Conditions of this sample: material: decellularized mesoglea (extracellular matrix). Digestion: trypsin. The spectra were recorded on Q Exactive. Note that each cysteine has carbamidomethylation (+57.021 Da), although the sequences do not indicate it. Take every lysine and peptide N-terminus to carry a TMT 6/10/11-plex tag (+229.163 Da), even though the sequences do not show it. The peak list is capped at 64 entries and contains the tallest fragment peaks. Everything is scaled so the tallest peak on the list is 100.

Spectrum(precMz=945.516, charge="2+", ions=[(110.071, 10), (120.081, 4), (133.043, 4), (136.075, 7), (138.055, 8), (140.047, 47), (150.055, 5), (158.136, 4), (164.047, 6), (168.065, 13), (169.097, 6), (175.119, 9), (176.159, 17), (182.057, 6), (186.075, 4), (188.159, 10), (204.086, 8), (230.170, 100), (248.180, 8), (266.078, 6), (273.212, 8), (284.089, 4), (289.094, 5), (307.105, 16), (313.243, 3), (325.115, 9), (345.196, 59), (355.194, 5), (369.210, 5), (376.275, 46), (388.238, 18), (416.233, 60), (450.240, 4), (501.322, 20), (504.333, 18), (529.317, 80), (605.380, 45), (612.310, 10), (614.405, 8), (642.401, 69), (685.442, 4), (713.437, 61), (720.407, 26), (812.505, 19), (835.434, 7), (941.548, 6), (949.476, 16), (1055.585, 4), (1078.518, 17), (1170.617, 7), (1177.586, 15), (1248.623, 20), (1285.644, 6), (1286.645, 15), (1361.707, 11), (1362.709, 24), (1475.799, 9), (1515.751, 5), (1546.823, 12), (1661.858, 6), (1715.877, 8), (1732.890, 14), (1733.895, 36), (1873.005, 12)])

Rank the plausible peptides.
DALLAVENDDTQK
How sure: 0.99

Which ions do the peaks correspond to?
[(230.170, "tag ion"), (529.317, "b3+"), (642.401, "b4+"), (713.437, "b5+"), (416.233, "b2+"), (345.196, "b1+"), (376.275, "y1+"), (605.380, "y3+"), (720.407, "y4+"), (1248.623, "y9+"), (501.322, "a3+"), (812.505, "b6+"), (388.238, "a2+"), (504.333, "y2+"), (1078.518, "y7+"), (949.476, "y6+"), (1177.586, "y8+"), (1361.707, "y10+"), (614.405, "a4+"), (835.434, "y5+"), (1170.617, "b9+"), (941.548, "b7+"), (1285.644, "b10+"), (1055.585, "b8+"), (685.442, "a5+")]

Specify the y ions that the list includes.
y1, y2, y3, y4, y5, y6, y7, y8, y9 and y10.

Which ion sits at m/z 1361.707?
The signal at m/z 1361.707 corresponds to y10+, namely the last 10 residues (LAVENDDTQK), charge 1+.